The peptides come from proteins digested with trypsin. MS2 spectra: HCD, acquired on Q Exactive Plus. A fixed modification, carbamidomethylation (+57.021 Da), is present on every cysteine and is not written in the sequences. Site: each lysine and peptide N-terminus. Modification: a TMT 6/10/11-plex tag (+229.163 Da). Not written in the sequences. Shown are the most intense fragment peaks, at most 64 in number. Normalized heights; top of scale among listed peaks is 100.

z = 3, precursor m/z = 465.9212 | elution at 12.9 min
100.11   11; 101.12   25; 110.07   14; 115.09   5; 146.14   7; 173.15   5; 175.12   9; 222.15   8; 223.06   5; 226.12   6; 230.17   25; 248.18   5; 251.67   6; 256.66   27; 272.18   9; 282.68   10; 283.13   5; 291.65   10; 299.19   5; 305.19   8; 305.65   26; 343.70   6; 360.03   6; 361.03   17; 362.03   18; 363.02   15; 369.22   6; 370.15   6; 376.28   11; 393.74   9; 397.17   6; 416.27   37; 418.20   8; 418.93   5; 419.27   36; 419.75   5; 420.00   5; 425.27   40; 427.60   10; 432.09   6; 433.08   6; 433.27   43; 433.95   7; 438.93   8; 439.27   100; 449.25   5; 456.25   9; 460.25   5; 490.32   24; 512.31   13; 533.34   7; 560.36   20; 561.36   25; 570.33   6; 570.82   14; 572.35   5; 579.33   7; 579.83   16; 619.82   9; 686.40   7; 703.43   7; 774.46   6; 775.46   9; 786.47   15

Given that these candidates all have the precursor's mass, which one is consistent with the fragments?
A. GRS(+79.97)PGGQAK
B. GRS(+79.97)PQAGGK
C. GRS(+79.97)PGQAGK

B. b and y ions matched: 5 for A, 8 for B and 5 for C.

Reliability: almost certain
Explained peaks: 416.27 [y2-NH3]; 256.66 [b3-H3PO4++]; 305.65 [b3++]; 561.36 [y4]; 230.17 [tag ion]; 490.32 [y3]; 786.47 [y6]; 512.31 [b3-H3PO4]; 376.28 [y1]; 393.74 [y6++]; 305.19 [b4-H3PO4++]; 222.15 [b2++]; 418.20 [b5++]; 460.25 [prec-NH3+++]